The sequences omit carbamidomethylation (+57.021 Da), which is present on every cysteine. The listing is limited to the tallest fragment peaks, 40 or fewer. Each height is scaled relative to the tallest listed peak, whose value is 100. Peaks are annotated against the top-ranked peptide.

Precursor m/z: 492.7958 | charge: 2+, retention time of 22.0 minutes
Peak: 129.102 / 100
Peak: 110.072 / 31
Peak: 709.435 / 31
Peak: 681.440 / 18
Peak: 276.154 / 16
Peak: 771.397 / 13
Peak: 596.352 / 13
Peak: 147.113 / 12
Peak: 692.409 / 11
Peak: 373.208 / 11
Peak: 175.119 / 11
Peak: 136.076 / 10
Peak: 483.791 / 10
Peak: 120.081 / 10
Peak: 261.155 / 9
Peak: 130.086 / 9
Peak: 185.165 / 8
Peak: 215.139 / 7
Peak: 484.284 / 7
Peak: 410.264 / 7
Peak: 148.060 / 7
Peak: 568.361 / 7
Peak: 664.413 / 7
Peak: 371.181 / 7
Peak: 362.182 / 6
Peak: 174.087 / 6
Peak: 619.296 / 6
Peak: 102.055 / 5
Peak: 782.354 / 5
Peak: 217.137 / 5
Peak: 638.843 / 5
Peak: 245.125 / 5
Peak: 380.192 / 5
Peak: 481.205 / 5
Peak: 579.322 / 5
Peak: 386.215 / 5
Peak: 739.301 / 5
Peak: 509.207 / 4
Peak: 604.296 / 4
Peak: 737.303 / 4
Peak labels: y1 +E 148.06; y2 +K 276.15; b3 +QTR 386.22; b5 +PI 596.35; b6 +L 709.44; b5-NH3 579.32; b6-NH3 692.41; b7-H2O 2+ 410.26; a5 568.36; a6 681.44; precursor-H2O 2+ 483.79; precursor-NH3 2+ 484.28; E immonium 102.06
Rank 1: QTRPILKE - 98%
Modified residues: none | Molecular formula: C43H77N13O13 | Monoisotopic mass: 983.5764 Da | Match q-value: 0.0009 | From protein: Keratin, type I cytoskeletal 16 (KRT16, P08779) | Position in protein: 454-461 | Protein's organism: Homo sapiens | Order not shown by the fragments: Q1-R3, P4-I5

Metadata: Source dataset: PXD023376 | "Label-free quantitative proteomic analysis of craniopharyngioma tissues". Sample: Homo sapiens. Label-free proteomic comparison of the two craniopharyngioma subtypes, adamantinomatous (ACP) and papillary (PCP), using frozen tumor tissue. Six ACP and six PCP tumors were each analysed by single-run LC-MS/MS to find subtype-associated protein changes. Sample details: material: tumor tissue; clinical group: papillary craniopharyngioma. Digestion protease: trypsin. Acquired on Q Exactive Plus with HCD.